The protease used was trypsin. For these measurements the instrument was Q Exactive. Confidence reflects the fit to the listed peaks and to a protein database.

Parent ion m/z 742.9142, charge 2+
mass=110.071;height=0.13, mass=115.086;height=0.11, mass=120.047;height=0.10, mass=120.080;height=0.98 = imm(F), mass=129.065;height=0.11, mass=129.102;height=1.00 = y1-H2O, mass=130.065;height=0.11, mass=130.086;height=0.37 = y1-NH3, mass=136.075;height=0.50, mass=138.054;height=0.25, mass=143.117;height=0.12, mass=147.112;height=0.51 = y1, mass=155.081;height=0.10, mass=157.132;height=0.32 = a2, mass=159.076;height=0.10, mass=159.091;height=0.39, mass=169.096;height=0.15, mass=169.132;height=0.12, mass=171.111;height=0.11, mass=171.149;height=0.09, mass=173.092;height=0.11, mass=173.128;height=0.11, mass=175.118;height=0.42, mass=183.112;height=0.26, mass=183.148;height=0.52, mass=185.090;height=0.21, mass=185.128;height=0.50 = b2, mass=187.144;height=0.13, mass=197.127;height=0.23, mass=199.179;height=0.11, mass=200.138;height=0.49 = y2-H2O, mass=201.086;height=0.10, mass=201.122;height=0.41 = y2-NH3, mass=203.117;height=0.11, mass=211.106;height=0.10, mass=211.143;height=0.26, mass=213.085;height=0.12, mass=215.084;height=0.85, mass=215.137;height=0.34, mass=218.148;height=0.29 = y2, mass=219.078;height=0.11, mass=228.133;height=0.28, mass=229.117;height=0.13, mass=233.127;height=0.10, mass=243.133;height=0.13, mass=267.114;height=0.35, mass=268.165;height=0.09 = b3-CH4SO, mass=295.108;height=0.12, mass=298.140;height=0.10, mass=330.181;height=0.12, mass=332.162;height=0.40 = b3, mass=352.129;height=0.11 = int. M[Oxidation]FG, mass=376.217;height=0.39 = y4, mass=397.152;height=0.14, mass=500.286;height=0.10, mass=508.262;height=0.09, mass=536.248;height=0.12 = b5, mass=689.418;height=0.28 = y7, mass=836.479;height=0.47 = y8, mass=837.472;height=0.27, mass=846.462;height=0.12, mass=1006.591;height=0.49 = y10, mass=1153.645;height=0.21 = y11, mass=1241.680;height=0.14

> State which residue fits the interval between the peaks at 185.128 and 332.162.
The interval measures 147.034 and matches methionine (M) with oxidation, residue mass 147.035.

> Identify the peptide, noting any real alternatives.
* LAM[Oxidation]FGIFSLISAAK, probability 0.99

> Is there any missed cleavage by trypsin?
No.

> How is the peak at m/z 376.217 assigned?
You are looking at y4 at m/z 376.217, which corresponds to the last 4 residues (SAAK), charge 1+.